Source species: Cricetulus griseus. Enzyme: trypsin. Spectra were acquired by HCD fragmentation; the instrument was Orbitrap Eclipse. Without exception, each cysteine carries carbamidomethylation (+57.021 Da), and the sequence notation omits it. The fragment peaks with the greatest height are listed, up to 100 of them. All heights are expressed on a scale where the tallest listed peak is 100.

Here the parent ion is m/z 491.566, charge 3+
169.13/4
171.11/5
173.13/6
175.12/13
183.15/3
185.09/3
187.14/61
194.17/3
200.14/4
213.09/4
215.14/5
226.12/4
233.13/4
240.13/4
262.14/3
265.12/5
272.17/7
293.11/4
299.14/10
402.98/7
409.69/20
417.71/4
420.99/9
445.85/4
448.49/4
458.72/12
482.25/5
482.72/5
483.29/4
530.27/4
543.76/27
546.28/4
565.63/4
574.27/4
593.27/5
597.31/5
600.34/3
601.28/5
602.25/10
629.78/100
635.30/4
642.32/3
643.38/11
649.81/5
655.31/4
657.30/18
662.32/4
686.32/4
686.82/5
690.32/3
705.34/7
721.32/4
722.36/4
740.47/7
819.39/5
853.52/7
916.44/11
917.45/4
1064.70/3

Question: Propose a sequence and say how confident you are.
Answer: TIGDGTRDPCQPR, 0.99

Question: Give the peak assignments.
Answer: [(175.12, "y1+"), (272.17, "y2+"), (657.30, "y5+"), (543.76, "y9++"), (629.78, "y11++"), (686.32, "y12++"), (215.14, "b2+"), (601.28, "b11++"), (187.14, "a2+"), (171.11, "internal IG"), (185.09, "internal DP-CO"), (213.09, "internal DP"), (226.12, "internal QP"), (686.82, "y12++ isotope")]